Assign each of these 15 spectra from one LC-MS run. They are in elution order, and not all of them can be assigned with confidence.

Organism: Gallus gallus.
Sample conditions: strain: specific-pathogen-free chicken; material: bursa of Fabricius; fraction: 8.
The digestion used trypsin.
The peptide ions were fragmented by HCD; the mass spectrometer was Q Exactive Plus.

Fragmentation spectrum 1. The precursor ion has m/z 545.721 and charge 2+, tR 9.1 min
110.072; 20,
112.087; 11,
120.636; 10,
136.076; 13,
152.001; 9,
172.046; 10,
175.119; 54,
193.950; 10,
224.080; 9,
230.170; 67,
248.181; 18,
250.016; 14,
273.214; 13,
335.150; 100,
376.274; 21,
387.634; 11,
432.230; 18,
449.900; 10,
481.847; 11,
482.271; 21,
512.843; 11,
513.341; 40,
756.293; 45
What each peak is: none
Peptide candidates: no peptide assigned
Neutral mass: 1089.427 Da

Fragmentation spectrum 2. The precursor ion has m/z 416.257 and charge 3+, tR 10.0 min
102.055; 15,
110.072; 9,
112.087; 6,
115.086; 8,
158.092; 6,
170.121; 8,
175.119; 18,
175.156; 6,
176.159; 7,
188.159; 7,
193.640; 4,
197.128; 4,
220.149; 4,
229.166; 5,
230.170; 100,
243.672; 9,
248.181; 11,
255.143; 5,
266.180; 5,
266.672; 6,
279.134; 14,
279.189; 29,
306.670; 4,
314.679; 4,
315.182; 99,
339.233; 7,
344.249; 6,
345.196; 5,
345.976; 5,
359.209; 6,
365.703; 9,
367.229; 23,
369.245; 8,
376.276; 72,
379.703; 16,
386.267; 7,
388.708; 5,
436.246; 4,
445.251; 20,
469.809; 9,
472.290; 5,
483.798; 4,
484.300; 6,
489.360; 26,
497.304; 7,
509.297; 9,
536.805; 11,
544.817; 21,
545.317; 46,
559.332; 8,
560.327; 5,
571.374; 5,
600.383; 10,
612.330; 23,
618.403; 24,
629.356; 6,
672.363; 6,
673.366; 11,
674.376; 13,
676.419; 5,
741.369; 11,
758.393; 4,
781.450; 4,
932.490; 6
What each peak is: none
Peptide candidates: no reliable match
Neutral mass: 1245.749 Da

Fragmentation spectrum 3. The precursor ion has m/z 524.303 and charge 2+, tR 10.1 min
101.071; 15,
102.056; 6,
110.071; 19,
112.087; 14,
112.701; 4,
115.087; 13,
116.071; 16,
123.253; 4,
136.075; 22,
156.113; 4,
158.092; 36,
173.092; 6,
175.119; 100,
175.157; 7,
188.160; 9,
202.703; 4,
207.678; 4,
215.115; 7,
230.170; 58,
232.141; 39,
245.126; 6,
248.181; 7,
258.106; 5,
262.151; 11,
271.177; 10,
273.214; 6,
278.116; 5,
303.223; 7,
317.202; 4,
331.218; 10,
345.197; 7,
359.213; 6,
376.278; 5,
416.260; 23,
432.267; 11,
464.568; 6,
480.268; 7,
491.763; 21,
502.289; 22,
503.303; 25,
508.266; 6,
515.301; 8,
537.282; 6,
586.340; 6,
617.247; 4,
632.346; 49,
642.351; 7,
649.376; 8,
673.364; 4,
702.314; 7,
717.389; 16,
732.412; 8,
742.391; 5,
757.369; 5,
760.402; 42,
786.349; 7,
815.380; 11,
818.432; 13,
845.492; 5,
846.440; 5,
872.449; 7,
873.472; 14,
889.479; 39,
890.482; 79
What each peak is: [(101.071, "imm(Q)"), (102.056, "imm(E)"), (112.087, "imm(R-NH3)"), (158.092, "y1-NH3"), (175.119, "y1"), (230.170, "tag ion"), (271.177, "y2-NH3"), (303.223, "a1"), (331.218, "b1"), (416.260, "y3"), (432.267, "b2"), (503.303, "b3"), (515.301, "precursor-H2O^2"), (632.346, "b4"), (717.389, "y6"), (732.412, "a5"), (742.391, "b5-H2O"), (760.402, "b5")]
Peptide candidates: {"[TMT6plex]-TTAEQLR": "60%"}
Neutral mass: 1046.591 Da

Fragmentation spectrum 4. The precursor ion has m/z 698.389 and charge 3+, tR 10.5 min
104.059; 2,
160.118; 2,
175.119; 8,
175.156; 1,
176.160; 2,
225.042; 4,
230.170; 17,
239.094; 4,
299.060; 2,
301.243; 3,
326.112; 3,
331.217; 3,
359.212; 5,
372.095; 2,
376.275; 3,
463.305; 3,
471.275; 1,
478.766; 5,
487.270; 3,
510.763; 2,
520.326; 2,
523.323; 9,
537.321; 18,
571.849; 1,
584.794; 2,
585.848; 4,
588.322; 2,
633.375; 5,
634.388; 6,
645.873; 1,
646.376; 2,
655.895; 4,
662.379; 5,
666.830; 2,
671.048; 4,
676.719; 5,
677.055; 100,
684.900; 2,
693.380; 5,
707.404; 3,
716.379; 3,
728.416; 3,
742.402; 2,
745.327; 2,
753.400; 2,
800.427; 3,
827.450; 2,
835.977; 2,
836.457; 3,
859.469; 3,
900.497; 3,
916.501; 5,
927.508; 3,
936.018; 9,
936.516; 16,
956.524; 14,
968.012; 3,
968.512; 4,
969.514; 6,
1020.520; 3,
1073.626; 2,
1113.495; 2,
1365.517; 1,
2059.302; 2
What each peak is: [(230.170, "tag ion"), (331.217, "a1"), (359.212, "b1"), (376.275, "y1"), (463.305, "y2"), (478.766, "y7-CH4SO^2"), (487.270, "b2"), (510.763, "y7^2"), (537.321, "b5^2"), (585.848, "b6^2"), (588.322, "b3"), (633.375, "y4-CH4SO"), (677.055, "precursor-CH4SO^3"), (716.379, "b4"), (742.402, "b9^2"), (859.469, "y11-NH3^2"), (956.524, "y7-CH4SO"), (1020.520, "y7"), (1073.626, "b5")]
Peptide candidates: {"[TMT6plex]-EQTQK[TMT6plex]PPESM[Oxidation]SK[TMT6plex]": "98%"}
Calculated monoisotopic mass: 2092.1443 Da; Neutral mass: 2092.145 Da

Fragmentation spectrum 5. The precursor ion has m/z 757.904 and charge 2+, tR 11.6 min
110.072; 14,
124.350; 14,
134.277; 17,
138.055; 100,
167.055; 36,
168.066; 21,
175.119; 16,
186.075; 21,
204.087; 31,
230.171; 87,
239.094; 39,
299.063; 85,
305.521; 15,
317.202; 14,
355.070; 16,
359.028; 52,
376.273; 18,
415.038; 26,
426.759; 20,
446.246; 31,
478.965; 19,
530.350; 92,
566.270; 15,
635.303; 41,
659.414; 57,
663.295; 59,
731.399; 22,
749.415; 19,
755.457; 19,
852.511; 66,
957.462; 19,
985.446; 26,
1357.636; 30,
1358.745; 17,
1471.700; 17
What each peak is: [(230.171, "tag ion"), (317.202, "b1"), (376.273, "y1"), (426.759, "y6^2"), (446.246, "b2"), (530.350, "y3"), (635.303, "a4"), (663.295, "b4"), (755.457, "y5"), (852.511, "y6"), (957.462, "a7"), (985.446, "b7")]
Peptide candidates: {"[TMT6plex]-SEGC[Carbamidomethyl]PPQPGK[TMT6plex]": "85%"}
Calculated monoisotopic mass: 1513.7965 Da; Neutral mass: 1513.793 Da

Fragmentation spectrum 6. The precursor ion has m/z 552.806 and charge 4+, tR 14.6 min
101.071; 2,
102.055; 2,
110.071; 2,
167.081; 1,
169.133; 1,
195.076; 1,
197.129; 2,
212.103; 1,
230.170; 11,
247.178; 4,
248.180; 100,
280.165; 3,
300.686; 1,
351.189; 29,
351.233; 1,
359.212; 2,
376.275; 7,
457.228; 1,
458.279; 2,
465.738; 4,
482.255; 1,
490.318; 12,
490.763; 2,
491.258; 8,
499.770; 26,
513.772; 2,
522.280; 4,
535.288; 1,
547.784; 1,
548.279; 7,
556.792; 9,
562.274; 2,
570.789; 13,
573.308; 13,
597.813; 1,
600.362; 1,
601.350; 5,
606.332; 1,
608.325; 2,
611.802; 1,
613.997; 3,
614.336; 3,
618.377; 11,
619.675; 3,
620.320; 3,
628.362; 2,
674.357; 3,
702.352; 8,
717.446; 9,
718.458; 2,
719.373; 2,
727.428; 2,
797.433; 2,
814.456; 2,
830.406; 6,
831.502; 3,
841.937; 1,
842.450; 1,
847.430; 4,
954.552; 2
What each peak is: none
Peptide candidates: unknown
Neutral mass: 2207.195 Da

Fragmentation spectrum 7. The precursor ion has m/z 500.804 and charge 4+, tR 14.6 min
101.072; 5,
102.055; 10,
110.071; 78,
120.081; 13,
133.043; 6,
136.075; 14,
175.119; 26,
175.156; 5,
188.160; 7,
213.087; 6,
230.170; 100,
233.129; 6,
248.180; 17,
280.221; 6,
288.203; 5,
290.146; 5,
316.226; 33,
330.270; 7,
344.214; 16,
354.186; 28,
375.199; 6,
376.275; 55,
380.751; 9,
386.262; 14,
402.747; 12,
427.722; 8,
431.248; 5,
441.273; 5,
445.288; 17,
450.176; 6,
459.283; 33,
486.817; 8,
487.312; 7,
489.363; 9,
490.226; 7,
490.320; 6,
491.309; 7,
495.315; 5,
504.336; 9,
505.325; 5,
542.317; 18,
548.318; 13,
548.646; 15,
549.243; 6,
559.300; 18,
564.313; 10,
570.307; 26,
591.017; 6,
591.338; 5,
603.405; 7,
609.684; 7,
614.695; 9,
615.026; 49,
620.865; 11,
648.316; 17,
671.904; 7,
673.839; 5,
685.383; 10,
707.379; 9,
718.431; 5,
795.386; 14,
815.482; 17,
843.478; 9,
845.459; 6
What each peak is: [(102.055, "imm(E)"), (133.043, "imm(C(cam))"), (230.170, "tag ion"), (316.226, "y3^2"), (376.275, "y1"), (380.751, "y4^2"), (402.747, "b3^2"), (459.283, "b4^2"), (542.317, "y7^2"), (620.865, "b7^2"), (685.383, "b8^2"), (707.379, "y10^2")]
Peptide candidates: {"[TMT6plex]-K[TMT6plex]C[Carbamidomethyl]GLPPEEVRK[TMT6plex]": "50%"}
Neutral mass: 1999.187 Da

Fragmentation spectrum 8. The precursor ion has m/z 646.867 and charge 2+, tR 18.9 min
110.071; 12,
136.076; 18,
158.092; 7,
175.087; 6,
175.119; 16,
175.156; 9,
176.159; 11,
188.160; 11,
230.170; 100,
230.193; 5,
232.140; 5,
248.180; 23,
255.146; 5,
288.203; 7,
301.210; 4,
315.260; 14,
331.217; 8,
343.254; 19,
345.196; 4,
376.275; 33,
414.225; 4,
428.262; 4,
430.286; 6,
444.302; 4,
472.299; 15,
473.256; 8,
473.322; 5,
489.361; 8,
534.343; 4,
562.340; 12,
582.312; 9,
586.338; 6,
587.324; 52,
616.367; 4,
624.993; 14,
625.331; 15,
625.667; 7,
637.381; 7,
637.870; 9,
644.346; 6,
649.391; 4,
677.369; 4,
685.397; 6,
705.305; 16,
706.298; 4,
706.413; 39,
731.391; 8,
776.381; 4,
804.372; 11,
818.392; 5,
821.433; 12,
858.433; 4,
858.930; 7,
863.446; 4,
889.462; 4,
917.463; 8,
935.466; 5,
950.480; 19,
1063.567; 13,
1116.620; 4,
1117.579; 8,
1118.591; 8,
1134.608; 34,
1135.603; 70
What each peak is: [(230.170, "tag ion"), (315.260, "a1"), (343.254, "b1"), (345.196, "y4-NH3^2"), (376.275, "y1"), (444.302, "a2"), (472.299, "b2"), (489.361, "y2"), (587.324, "b3"), (644.346, "b4"), (649.391, "y3"), (706.413, "y4"), (776.381, "a5"), (804.372, "b5"), (821.433, "y5"), (889.462, "a6"), (917.463, "b6"), (950.480, "y6")]
Peptide candidates: {"[TMT6plex]-LEDGC[Carbamidomethyl]LK[TMT6plex]": "90%"}
Calculated monoisotopic mass: 1291.7212 Da; Neutral mass: 1291.719 Da

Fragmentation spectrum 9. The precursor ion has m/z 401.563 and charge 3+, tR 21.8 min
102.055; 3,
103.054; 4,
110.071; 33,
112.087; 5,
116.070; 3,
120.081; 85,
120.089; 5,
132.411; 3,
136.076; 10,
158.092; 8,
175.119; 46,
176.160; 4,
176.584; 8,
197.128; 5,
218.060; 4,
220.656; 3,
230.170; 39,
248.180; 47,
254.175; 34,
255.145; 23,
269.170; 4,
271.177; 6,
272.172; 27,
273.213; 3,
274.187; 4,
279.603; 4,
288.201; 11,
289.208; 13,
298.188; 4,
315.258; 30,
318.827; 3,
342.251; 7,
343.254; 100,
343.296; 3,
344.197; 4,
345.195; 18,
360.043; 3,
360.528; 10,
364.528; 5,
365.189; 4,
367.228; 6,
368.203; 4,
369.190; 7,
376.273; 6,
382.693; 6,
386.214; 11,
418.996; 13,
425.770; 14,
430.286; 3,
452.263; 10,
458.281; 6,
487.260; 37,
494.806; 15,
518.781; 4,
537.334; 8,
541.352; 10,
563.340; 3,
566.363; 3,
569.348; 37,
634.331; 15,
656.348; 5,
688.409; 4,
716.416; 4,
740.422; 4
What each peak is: [(102.055, "imm(E)"), (112.087, "imm(R-NH3)"), (120.081, "imm(F)"), (158.092, "y1-NH3"), (175.119, "y1"), (230.170, "tag ion"), (255.145, "y2-NH3"), (272.172, "y2"), (315.258, "a1"), (343.254, "b1"), (368.203, "y3-H2O"), (369.190, "y3-NH3"), (386.214, "y3"), (487.260, "y4"), (541.352, "a3"), (569.348, "b3"), (634.331, "y5"), (716.416, "b4")]
Peptide candidates: {"[TMT6plex]-IPEFTNPR": "95%"}
Calculated monoisotopic mass: 1201.6658 Da; Neutral mass: 1201.667 Da

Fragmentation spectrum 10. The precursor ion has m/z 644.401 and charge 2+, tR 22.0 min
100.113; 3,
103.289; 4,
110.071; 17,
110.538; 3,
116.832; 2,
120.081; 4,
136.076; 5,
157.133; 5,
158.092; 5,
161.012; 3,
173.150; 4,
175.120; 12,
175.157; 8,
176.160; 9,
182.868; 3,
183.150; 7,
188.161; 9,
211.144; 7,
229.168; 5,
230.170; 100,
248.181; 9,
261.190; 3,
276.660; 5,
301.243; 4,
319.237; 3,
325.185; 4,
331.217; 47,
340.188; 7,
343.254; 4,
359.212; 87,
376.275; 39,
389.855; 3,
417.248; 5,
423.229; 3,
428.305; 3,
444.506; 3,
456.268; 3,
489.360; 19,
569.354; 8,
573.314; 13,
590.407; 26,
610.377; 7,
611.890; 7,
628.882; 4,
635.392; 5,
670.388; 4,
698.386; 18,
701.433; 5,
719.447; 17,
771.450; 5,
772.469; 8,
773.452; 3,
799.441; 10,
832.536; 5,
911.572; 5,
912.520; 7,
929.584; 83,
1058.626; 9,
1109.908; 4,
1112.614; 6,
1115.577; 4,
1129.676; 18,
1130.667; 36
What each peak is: [(183.150, "int(PL-CO)"), (211.144, "int(PL)"), (230.170, "tag ion"), (331.217, "a1"), (340.188, "int(PLE)"), (359.212, "b1"), (376.275, "y1"), (456.268, "b2"), (489.360, "y2"), (569.354, "b3"), (590.407, "y3"), (635.392, "precursor-H2O^2"), (698.386, "b4"), (701.433, "y4-H2O"), (719.447, "y4"), (771.450, "a5"), (799.441, "b5"), (832.536, "y5"), (911.572, "y6-H2O"), (912.520, "b6"), (929.584, "y6")]
Peptide candidates: {"[TMT6plex]-EPLETLK[TMT6plex]": "90%"}
Calculated monoisotopic mass: 1286.7851 Da; Neutral mass: 1286.787 Da

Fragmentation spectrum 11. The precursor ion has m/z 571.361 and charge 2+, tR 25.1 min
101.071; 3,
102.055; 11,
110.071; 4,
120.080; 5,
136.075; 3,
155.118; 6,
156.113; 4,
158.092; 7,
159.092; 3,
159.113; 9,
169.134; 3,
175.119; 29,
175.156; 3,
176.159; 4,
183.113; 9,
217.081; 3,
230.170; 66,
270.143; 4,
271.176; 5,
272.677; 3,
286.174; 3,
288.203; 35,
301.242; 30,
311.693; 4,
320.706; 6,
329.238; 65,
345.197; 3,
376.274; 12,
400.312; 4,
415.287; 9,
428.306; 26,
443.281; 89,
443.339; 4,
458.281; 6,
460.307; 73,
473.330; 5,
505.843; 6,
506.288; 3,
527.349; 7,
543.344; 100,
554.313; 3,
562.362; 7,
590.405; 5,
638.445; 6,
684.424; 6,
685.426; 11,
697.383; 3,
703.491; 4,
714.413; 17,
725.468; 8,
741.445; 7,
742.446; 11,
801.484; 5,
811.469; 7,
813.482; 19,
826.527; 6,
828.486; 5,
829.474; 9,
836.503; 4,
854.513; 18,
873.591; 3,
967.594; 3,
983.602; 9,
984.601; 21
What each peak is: [(102.055, "imm(E)"), (158.092, "y1-NH3"), (175.119, "y1"), (230.170, "tag ion"), (271.176, "y2-NH3"), (288.203, "y2"), (301.242, "a1"), (329.238, "b1"), (400.312, "a2"), (428.306, "b2"), (638.445, "b4"), (697.383, "y6-NH3"), (714.413, "y6"), (725.468, "b5"), (813.482, "y7"), (826.527, "a6"), (836.503, "b6-H2O"), (854.513, "b6"), (967.594, "b7")]
Peptide candidates: {"[TMT6plex]-VVPLSELR": "85%"}
Calculated monoisotopic mass: 1140.7069 Da; Neutral mass: 1140.707 Da

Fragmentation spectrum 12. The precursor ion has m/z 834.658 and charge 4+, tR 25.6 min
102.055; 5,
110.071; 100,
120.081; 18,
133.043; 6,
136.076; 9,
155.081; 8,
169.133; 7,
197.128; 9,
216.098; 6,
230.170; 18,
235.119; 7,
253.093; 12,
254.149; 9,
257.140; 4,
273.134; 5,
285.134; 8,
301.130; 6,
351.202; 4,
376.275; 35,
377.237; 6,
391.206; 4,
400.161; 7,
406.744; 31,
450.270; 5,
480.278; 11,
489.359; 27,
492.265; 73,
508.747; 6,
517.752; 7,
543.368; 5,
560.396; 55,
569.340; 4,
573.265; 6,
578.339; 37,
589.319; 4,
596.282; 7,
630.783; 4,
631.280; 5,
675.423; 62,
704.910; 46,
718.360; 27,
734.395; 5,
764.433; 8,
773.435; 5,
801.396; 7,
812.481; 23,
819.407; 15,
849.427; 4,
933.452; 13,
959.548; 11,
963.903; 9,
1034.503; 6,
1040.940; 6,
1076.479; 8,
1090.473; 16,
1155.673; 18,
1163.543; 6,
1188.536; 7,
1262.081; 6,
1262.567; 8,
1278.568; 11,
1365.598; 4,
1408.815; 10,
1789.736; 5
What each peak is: none
Peptide candidates: not identified
Neutral mass: 3334.603 Da

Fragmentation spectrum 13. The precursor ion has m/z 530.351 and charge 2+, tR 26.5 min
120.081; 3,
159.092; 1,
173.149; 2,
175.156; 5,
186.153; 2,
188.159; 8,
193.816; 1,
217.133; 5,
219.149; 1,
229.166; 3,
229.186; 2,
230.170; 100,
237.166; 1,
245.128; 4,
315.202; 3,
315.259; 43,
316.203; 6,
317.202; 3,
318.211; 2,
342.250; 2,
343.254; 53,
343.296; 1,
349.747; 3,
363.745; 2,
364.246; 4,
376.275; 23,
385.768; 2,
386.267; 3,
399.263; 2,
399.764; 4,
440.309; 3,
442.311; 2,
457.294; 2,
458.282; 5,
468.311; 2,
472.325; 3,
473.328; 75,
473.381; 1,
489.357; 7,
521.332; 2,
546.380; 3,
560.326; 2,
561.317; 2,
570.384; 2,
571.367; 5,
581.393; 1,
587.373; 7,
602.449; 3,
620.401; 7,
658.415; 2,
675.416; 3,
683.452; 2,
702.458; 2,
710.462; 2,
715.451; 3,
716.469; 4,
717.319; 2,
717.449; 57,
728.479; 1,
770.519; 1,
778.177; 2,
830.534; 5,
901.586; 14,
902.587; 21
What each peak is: [(230.170, "tag ion"), (315.259, "a1"), (343.254, "b1"), (376.275, "y1"), (457.294, "b3"), (489.357, "y2"), (546.380, "y3"), (717.449, "y6")]
Peptide candidates: {"[TMT6plex]-IGGGGLK[TMT6plex]": "55%"}
Neutral mass: 1058.687 Da

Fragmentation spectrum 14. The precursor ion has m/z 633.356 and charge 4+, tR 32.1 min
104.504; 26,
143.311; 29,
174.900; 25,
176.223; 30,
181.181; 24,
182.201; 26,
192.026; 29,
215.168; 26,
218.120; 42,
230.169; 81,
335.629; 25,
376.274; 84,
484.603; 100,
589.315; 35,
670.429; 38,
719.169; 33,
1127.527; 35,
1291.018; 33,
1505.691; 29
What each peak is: none
Peptide candidates: not identified
Neutral mass: 2529.395 Da

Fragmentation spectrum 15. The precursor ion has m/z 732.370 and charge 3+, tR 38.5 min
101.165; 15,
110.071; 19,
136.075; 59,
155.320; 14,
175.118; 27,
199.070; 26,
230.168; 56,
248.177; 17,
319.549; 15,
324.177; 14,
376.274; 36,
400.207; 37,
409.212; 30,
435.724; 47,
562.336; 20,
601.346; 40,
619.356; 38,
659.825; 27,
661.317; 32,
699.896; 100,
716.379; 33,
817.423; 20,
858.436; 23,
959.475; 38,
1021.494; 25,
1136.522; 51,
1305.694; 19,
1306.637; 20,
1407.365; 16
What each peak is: none
Peptide candidates: no peptide assigned
Neutral mass: 2194.088 Da